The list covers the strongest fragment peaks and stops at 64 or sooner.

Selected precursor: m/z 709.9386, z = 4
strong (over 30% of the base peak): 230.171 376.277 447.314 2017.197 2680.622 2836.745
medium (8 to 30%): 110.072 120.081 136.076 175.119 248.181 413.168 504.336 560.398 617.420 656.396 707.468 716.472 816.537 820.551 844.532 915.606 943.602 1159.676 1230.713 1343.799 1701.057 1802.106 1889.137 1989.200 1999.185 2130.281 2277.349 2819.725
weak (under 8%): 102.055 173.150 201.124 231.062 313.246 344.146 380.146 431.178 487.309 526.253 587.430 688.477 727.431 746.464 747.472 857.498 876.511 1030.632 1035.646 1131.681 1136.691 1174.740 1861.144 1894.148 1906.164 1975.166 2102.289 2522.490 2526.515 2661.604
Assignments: imm E = 102.055; imm F = 120.081; whole tag = 230.171; y1 = 376.277; y2 = 447.314; y3 = 560.398; b1 = 587.430; a2 = 688.477; y4 = 707.468; b2 = 716.472; y9++ = 747.472; a3 = 816.537; y5 = 820.551; b3 = 844.532; a4 = 915.606; b4 = 943.602; b5 = 1030.632; y7 = 1035.646; a6 = 1131.681; y8 = 1136.691; b6 = 1159.676; b7 = 1230.713; b8 = 1343.799; b9 = 1701.057; b10 = 1802.106; a11 = 1861.144; b11 = 1889.137; y13 = 1894.148; a12 = 1989.200; b12-H2O = 1999.185; b12 = 2017.197; a13 = 2102.289; b13 = 2130.281; b14 = 2277.349; prec = 2836.745
Leading candidate: (tmt)-K(tmt)EQVSEAIK(tmt)TSQIFLAK(tmt) (secure)
Modifications: a TMT 6/10/11-plex tag on the N-terminus, a TMT 6/10/11-plex tag on K1, a TMT 6/10/11-plex tag on K9 and a TMT 6/10/11-plex tag on K17
Elemental formula: C118[13C]16H226N26[15N]4O35
Precursor error: +0.3 ppm
Bond coverage: 16 of 16
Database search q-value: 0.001
Protein: Microtubule-actin cross-linking factor 1, isoforms 1/2/3/4/5 (MACF1, Q9UPN3)
Location: 1478-1494
Precursor neutral mass: 2835.725 Da
Order taken from the database: none

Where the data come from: Derived from Homo sapiens. Experimental condition: strain: iPSC line with NKX2-1 GFP and SFTPC tdTomato reporters; material: iPSC-derived alveolar epithelial type 2 cells; genotype: doxycycline-inducible KRAS G12D in AAVS1; extract: whole proteome; tmt mix: doxycycline vs vehicle. Cleaved with trypsin. Source instrument: Q Exactive HF-X. Where isotope peaks gave a fragment's charge, it was converted to its singly charged m/z.